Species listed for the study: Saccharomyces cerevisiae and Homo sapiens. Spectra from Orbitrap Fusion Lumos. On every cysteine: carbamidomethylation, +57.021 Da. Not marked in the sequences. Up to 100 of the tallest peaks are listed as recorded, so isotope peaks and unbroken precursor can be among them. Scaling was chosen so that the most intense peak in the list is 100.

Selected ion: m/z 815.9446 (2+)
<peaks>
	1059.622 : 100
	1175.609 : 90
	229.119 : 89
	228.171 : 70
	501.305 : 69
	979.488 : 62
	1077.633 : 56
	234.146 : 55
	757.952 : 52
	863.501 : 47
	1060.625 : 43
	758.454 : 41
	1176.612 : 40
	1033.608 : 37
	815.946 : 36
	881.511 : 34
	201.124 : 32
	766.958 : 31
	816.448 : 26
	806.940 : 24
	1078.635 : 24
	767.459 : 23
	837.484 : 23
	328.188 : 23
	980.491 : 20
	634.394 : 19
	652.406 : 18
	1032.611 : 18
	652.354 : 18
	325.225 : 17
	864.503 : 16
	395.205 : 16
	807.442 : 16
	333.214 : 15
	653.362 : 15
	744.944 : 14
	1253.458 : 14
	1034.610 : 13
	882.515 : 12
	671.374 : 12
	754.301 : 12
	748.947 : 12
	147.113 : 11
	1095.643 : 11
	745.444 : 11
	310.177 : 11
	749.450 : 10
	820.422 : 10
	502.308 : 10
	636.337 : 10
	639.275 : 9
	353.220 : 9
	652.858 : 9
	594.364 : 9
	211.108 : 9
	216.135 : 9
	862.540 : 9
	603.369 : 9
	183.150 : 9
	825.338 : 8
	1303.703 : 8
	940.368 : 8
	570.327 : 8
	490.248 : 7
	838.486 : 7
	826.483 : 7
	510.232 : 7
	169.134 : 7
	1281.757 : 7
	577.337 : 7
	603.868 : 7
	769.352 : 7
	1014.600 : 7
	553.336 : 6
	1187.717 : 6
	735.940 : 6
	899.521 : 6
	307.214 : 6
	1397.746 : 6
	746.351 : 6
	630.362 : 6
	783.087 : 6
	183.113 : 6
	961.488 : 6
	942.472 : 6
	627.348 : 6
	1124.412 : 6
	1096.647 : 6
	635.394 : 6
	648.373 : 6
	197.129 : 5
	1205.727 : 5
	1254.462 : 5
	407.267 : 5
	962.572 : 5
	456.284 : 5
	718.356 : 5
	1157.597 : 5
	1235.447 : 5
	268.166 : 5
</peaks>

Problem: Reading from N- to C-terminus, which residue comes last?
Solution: Lysine, written K.

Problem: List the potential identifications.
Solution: EVVKPVPITS(+79.97)PAVSK 0.95

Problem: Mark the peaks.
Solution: 147.113 = y1, 234.146 = y2, 333.214 = y3, 501.305 = y5, 769.352 = y7, 979.488 = y9, 490.248 = y9^2, 1175.609 = y11, 1303.703 = y12, 652.354 = y12^2, 229.119 = b2, 328.188 = b3, 456.284 = b4, 553.336 = b5, 652.406 = b6, 862.540 = b8, 1397.746 = b13, 216.135 = y2-H2O, 570.327 = y6-H3PO4, 671.374 = y7-H3PO4, 881.511 = y9-H3PO4, 1077.633 = y11-H3PO4, 1157.597 = y11-H2O, 1205.727 = y12-H3PO4, 603.369 = y12-H3PO4^2, 211.108 = b2-H2O, 310.177 = b3-H2O, 634.394 = b6-H2O, 1032.611 = b10-H3PO4, 201.124 = a2, 766.958 = parent-H3PO4^2, 806.940 = parent-H2O^2, 815.946 = parent^2, 169.134 = int. PV-CO, 197.129 = int. PV, 228.171 = int. VK, 268.166 = int. PAV, 325.225 = int. VKP, 407.267 = int. PVPI, 502.308 = y5 iso1, 603.868 = y12-H3PO4^2 iso1, 635.394 = b6-H2O iso1, 652.858 = y12^2 iso1, 653.362 = y12^2 iso2, 767.459 = parent-H3PO4^2 iso1, 807.442 = parent-H2O^2 iso1, 816.448 = parent^2 iso1, 882.515 = y9-H3PO4 iso1, 980.491 = y9 iso1, 1078.635 = y11-H3PO4 iso1, 1176.612 = y11 iso1

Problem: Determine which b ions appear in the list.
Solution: b2, b3, b4, b5, b6, b8 and b13.

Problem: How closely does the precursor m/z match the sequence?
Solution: The deviation from the calculated m/z of 815.9444 is +0.2 ppm.

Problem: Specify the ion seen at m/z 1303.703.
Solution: Peak m/z 1303.703 -> y12: the last 12 residues (KPVPITSPAVSK), charge 1+.